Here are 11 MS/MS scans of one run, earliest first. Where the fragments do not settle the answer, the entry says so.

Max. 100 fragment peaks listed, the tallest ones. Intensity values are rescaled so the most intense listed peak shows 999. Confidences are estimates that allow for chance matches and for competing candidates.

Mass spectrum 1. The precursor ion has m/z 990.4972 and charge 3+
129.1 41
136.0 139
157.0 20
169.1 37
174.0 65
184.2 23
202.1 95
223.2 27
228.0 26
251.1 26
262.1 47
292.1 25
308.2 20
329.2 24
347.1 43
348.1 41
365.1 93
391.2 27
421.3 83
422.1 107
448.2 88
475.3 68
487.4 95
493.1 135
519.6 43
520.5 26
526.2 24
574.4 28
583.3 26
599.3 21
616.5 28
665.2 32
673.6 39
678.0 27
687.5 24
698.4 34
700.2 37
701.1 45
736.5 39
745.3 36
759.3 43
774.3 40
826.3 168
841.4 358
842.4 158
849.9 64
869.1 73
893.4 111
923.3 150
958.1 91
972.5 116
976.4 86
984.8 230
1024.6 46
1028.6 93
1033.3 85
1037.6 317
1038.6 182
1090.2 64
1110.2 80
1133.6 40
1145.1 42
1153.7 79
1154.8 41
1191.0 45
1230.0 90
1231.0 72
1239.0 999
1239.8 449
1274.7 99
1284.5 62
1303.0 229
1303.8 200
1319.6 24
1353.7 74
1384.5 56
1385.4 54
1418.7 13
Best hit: NSYGAPAEDIKQ(deam)NQVSTQPVPQEPSRK
Estimated probability: 0.35
Lower-ranked matches: NSYGAPAEDIKQNQVSTQPVPQEPSRK picked at isotope +1 (confidence 0.20); NSYGAPAEDIKQNQ(deam)VSTQPVPQEPSRK (confidence 0.15); NSYGAPAEDIKQN(deam)QVSTQPVPQEPSRK (confidence 0.10); something unlisted (confidence 0.20)
Precursor neutral mass: 2968.470 Da
Fragment assignments for the first candidate:
129.1,y1-18
136.0,imm(Y)
174.0,a2
202.1,b2
347.1,b3-18
365.1,b3
421.3,y7^2
422.1,b4
487.4,y4
493.1,b5
583.3,y10^2
599.3,y5-17
759.3,b14^2
841.4,y7
842.4,y7+i
958.1,b18-18^2
976.4,y17^2
984.8,parent-18^3
1033.3,y18^2
1037.6,y9
1038.6,y9+i
1239.0,y22^2
1274.7,y23^2
1303.0,y24^2
1353.7,y12

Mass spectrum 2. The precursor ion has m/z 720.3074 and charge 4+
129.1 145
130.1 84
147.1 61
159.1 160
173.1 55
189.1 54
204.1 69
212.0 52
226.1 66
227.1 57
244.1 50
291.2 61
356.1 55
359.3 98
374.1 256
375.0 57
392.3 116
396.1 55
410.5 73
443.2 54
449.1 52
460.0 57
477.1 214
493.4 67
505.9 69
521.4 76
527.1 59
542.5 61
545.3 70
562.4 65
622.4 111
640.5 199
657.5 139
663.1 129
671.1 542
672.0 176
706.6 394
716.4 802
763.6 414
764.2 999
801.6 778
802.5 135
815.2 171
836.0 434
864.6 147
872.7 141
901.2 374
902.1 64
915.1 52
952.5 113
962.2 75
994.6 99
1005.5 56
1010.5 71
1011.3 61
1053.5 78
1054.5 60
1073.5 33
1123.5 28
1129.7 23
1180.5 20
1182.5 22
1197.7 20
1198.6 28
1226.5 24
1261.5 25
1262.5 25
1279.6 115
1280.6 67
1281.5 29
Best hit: M(ox)EN(-nh3)CLGDSRHEAEKPETSENTETSGK
Estimated probability: 0.75
Lower-ranked matches: something unlisted (confidence 0.25)
Precursor neutral mass: 2877.200 Da
Fragment assignments:
129.1,y1-18
147.1,y1
204.1,y2
291.2,y3
356.1,b3-18
374.1,b3
375.0,b3+i
392.3,y4
449.1,a4
460.0,b4-17
477.1,b4
521.4,y5
622.4,y6
640.5,y12^2
706.6,y19^3
801.6,y22^3
836.0,y23^3
952.5,y9
1005.5,b9
1053.5,y10
1054.5,y10+i
1182.5,y11
1261.5,y12-18
1279.6,y12
1280.6,y12+i

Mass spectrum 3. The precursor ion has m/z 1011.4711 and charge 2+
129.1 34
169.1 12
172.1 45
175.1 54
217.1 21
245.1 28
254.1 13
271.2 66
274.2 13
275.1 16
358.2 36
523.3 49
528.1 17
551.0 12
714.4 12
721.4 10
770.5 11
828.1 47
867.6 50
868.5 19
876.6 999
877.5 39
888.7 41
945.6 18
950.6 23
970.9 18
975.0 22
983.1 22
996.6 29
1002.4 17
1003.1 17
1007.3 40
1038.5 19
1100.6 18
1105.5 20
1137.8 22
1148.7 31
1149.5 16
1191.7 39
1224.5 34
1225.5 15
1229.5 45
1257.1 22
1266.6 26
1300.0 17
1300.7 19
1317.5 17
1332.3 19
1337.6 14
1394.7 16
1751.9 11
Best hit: NGVPPYGLGEQNGTN(deam)GYQR
Estimated probability: 0.60
Lower-ranked matches: NGVPPYGLGEQN(deam)GTNGYQR (confidence 0.30); NGVPPYGLGEQ(deam)NGTNGYQR (confidence 0.05)
Precursor neutral mass: 2020.928 Da
Fragment assignments for the first candidate:
172.1,b2
175.1,y1
254.1,b3-17
271.2,b3
523.3,y4
828.1,y15^2
867.6,y16-18^2
876.6,y16^2
1224.5,y11
1225.5,y11+i
1266.6,b13-17

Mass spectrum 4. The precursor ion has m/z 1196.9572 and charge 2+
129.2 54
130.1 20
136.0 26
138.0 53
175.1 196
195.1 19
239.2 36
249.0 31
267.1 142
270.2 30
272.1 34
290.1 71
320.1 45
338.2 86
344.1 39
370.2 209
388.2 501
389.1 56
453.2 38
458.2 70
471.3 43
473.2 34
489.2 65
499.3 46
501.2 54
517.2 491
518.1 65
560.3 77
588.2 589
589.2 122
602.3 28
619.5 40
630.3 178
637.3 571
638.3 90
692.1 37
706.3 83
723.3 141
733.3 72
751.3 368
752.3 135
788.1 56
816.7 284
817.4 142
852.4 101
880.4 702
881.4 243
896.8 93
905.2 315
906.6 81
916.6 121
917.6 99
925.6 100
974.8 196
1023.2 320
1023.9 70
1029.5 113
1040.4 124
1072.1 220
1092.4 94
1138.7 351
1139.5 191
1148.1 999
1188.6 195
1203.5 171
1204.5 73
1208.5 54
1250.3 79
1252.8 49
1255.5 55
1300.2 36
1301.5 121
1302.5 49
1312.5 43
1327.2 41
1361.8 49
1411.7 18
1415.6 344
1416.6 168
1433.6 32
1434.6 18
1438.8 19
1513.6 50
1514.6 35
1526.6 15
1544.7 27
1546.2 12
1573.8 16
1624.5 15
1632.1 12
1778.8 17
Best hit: SYHEAYEPDYGGGYS(ph)PSYDR
Estimated probability: 0.99
Lower-ranked matches: n/a
Precursor neutral mass: 2391.900 Da; Residues the ladder does not order: S1-Y2, P8-D9, G12-S15, P16-S17
Fragment assignments:
136.0,imm(Y)
175.1,y1
272.1,y2-18
290.1,y2
370.2,b3-18
388.2,b3
389.1,b3+i
453.2,y3
489.2,a4
499.3,b4-18
517.2,b4
518.1,b4+i
560.3,a5
588.2,b5
589.2,b5+i
602.3,y11-98^2
637.3,y5
638.3,y5+i
706.3,y6-98
723.3,a6
733.3,b6-18
751.3,b6
752.3,b6+i
852.4,a7
880.4,b7
881.4,b7+i
1023.2,y18-98^2
1040.4,y10-98
1072.1,y18^2
1092.4,b9
1148.1,parent-98^2
1203.5,y11-98
1204.5,y11-98+i
1255.5,b10
1301.5,y11
1302.5,y11+i
1312.5,b11
1415.6,y13-98
1513.6,y13
1514.6,y13+i
1544.7,y14-98
1778.8,y16-98

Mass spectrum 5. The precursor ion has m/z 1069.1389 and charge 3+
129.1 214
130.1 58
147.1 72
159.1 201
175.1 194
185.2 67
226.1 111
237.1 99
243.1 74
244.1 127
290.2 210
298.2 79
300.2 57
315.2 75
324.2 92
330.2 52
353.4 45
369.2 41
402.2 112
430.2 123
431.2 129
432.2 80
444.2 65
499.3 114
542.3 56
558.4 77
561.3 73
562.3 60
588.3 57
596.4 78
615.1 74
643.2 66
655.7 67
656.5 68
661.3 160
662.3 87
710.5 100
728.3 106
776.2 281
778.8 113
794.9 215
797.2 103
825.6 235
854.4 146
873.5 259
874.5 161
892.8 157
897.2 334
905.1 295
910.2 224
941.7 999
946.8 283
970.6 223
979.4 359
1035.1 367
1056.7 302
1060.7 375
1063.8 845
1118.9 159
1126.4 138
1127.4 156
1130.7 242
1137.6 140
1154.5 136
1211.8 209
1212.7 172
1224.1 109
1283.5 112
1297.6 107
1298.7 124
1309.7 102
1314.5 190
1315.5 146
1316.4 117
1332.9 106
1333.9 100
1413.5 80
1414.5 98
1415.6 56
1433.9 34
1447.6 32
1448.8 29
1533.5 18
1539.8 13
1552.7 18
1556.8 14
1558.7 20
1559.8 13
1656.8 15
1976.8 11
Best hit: not identified
Precursor neutral mass: 3204.395 Da

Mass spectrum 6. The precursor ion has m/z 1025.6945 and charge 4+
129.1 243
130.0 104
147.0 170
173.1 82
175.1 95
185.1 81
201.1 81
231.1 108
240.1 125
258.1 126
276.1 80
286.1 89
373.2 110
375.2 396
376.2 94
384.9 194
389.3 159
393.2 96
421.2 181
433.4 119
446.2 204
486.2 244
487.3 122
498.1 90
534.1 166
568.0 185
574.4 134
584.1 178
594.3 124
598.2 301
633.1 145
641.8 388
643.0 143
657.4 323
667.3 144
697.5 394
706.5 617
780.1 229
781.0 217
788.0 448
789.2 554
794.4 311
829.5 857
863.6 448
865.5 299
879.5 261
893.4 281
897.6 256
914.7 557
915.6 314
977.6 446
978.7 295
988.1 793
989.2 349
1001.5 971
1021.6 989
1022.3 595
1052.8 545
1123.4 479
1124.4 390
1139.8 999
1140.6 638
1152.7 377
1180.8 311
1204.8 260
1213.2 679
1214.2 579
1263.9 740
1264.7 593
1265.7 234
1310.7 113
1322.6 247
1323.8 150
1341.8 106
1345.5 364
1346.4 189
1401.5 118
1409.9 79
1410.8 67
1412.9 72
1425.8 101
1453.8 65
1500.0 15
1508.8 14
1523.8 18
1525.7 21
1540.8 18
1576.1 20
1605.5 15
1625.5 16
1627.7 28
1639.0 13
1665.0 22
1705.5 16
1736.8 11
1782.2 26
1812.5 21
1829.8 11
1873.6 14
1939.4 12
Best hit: unidentified
Precursor neutral mass: 4098.749 Da

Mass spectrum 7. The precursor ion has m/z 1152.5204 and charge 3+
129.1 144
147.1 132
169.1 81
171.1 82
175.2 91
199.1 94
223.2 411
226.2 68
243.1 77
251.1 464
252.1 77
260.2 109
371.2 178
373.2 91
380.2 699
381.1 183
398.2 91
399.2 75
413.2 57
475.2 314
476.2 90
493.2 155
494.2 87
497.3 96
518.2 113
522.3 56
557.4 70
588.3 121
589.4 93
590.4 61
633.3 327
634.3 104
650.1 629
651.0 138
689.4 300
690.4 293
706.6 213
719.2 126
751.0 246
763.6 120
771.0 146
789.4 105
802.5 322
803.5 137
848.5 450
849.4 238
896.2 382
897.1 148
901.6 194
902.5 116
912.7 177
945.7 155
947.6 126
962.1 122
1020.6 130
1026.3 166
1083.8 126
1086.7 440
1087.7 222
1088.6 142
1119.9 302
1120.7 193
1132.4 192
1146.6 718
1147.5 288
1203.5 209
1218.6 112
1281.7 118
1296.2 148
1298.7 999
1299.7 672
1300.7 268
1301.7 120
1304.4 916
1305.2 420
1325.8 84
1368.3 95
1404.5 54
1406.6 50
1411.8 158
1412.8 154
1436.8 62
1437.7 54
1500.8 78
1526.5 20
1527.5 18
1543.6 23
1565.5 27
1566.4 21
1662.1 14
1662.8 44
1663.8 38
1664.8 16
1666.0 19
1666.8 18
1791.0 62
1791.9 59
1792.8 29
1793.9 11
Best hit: PTGDFDSKPSWADQVEEEGEDDKCVTSELLK picked at isotope +1
Estimated probability: 0.85
Lower-ranked matches: something unlisted (confidence 0.15)
Precursor neutral mass: 3454.539 Da (M+1 peak); Residues the ladder does not order: G3-D4, P9-W11, V15-E18, G19-D22, K23-C24, V25-E28
Fragment assignments:
129.1,y1-18
147.1,y1
171.1,a2
199.1,b2
243.1,y2-17
260.2,y2
371.2,b4
373.2,y3
518.2,b5
633.3,b6
634.3,b6+i
719.2,y13^2
789.4,y7
848.5,b8
849.4,b8+i
912.7,y16^2 or y24^3
945.7,b17^2 or b9
962.1,y17^2
1020.6,y9
1026.3,y18^2
1083.8,y19^2
1119.9,y30^3
1146.6,parent-18^3
1218.6,b11
1304.4,y23^2
1368.3,y24^2
1404.5,b13
1411.8,y25^2
1436.8,y13
1437.7,y13+i

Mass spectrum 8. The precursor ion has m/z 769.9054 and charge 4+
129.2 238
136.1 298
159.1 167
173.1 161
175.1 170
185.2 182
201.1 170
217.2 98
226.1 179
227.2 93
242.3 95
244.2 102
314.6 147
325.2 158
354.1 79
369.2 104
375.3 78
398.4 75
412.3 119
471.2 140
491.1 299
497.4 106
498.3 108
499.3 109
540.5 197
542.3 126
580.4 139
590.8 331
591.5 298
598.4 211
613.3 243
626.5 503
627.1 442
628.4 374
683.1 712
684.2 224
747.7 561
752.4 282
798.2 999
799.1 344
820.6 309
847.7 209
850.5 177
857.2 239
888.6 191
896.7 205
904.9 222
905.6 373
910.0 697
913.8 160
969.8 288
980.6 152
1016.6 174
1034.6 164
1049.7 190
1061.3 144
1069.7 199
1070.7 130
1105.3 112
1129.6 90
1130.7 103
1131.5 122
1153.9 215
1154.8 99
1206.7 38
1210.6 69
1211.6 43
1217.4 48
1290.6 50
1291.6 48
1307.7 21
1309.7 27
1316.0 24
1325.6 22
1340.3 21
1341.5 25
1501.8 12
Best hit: ATPQVSSVPAAEEDVTEIATVPGVPTRTPR picked at isotope +1
Estimated probability: 0.99
Lower-ranked matches: n/a
Precursor neutral mass: 3075.592 Da (M+1 peak); Residues the ladder does not order: A1-T2, P3-Q4, S6-V8, A11-E12, D14-V15, P22-P29
Fragment assignments:
173.1,b2
175.1,y1
242.3,a3
398.4,b4
491.1,y9^2
497.4,b5
540.5,y10^2
590.8,y11^2
613.3,y5-17
626.5,y12^2
683.1,y13^2
747.7,y14^2
752.4,b8-18
798.2,y15^2
847.7,y16^2 or b17-18^2
850.5,b9-17
904.9,y17^2
969.8,y18^2
980.6,y9
1069.7,y20^2
1105.3,y21^2
1153.9,y22^2
1290.6,y25^2

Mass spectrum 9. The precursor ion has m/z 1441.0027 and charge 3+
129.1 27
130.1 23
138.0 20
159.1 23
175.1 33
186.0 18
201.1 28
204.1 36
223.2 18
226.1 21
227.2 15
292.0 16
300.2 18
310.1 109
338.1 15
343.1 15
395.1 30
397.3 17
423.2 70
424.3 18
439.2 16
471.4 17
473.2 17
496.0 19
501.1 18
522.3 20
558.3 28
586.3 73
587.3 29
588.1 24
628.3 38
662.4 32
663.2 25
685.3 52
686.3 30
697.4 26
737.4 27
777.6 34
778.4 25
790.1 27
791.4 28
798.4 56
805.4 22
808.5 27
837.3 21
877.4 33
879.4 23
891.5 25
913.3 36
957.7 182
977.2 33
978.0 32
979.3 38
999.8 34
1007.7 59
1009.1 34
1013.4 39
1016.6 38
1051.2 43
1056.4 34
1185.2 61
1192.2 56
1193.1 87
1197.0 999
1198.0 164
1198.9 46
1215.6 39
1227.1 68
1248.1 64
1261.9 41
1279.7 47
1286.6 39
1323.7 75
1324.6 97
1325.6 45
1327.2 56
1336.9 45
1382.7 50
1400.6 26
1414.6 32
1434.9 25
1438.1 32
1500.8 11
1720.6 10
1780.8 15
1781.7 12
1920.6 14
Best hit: GDHLYVLDTSGGEWWYAHNTTEMGYIPSSYVQPLNYR picked at isotope +1
Estimated probability: 0.85
Lower-ranked matches: something unlisted (confidence 0.15)
Precursor neutral mass: 4319.986 Da (M+1 peak); Residues the ladder does not order: G1-H3, D8-G12, E13-I26, P27-Q32, P33-Y36
Fragment assignments:
159.1,imm(W)
175.1,y1
310.1,b3
423.2,b4
424.3,b4+i
558.3,a5
586.3,b5
587.3,b5+i
662.4,y5
685.3,b6
686.3,b6+i
798.4,b7
1215.6,b12
1323.7,y11

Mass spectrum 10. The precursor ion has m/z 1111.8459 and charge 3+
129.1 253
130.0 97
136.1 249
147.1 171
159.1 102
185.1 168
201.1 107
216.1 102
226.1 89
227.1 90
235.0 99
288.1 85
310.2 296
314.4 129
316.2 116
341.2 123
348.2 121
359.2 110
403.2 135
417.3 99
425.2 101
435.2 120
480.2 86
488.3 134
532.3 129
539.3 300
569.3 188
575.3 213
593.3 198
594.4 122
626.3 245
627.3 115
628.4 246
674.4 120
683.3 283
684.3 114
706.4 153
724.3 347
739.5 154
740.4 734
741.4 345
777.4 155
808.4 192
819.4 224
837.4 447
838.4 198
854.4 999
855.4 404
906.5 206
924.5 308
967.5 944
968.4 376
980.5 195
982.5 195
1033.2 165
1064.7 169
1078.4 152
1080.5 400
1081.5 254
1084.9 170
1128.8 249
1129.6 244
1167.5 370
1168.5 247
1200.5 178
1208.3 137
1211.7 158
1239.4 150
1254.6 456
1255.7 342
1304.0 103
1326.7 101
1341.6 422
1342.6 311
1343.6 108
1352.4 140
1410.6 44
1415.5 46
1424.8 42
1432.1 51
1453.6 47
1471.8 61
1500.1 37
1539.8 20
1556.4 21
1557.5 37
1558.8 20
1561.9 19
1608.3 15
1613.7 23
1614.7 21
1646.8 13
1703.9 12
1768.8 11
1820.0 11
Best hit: LAYSSAM(ox)LSSAESSLDFSQSSSLLNGGSGGDYK picked at isotope +1
Estimated probability: 0.55
Lower-ranked matches: LAYSSAM(ox)LSSAESSLDFSQSSSLLN(deam)GGSGGDYK (confidence 0.40)
Precursor neutral mass: 3332.516 Da (M+1 peak)
Fragment assignments for the first candidate:
129.1,y1-18
136.1,imm(Y)
147.1,y1
185.1,b2
310.2,y2
348.2,b3
417.3,b4-18
425.2,y3
435.2,b4
539.3,y5
593.3,b6
626.3,y6
627.3,y6+i
683.3,y7
684.3,y7+i
740.4,y8 or b7
837.4,y9-17
838.4,y9-17+i
854.4,y9
855.4,y9+i
967.5,y10
968.4,y10+i
1080.5,y11
1081.5,y11+i
1167.5,y12
1168.5,y12+i
1254.6,y13
1255.7,y13+i
1341.6,y14
1342.6,y14+i
1539.8,y16-17
1703.9,y17

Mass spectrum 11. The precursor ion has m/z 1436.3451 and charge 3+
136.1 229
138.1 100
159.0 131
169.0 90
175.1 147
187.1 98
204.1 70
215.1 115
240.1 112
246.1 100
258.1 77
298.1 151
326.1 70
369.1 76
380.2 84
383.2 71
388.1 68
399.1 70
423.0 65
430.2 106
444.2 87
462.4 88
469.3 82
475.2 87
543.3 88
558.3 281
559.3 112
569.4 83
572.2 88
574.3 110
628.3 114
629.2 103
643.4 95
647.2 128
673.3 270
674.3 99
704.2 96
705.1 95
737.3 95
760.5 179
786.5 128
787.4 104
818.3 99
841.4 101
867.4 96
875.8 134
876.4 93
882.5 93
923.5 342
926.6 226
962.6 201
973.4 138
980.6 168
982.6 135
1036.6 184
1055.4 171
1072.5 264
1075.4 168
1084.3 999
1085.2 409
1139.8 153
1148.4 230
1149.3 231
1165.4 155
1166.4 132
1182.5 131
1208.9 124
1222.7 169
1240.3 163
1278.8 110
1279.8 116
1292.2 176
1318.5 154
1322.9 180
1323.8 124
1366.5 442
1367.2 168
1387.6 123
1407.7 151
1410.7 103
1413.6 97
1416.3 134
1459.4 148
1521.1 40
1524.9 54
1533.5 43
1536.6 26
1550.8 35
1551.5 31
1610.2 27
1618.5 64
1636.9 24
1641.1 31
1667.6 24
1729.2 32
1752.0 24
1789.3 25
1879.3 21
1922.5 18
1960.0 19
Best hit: VSEQNDADNVSVMSVSSNFEPFATDDLGNTVIHLDQALAR picked at isotope +1
Estimated probability: 0.35
Lower-ranked matches: VSEQNDADNVSVMSVSSN(deam)FEPFATDDLGNTVIHLDQALAR (confidence 0.20); something unlisted (confidence 0.45)
Precursor neutral mass: 4306.013 Da (M+1 peak)
Fragment assignments for the first candidate:
169.0,b2-18
175.1,y1
187.1,b2
246.1,y2
298.1,b3-18
430.2,y4
444.2,b4
462.4,y8^2
558.3,y5 or b5
673.3,y6 or b6
786.5,y7
841.4,b8-18
923.5,y8
926.6,y17^2
973.4,b9
1036.6,y9
1055.4,b10-17
1072.5,b10
1084.3,y20^2
1278.8,b24^2
1322.9,y24^2
1366.5,y25^2
1407.7,y13
1459.4,y27^2
1524.9,y28^2
1667.6,y31^2
1752.0,b33-18^2

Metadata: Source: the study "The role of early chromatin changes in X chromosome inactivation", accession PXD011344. Sample from Mus musculus. The study examines the order of chromatin and transcription changes during X chromosome loss of activity, induced by doxycycline-driven Xist expression in female mouse embryonic stem cells. To find HDAC3 interaction partners, anti-FLAG immunoprecipitations from endogenously 3xFLAG-tagged HDAC3 cells were compared with untagged parental cells by label-free mass spectrometry, in five replicates each. Conditions of this sample: strain: TX1072 female embryonic stem cell line or derived clone; material: embryonic stem cell nuclear extract; extract: anti-FLAG immunoprecipitation, on-bead digest. Cleaved with trypsin. Fragmentation by HCD; spectra measured on Orbitrap Fusion. Fragment m/z values are accurate only to about 0.5.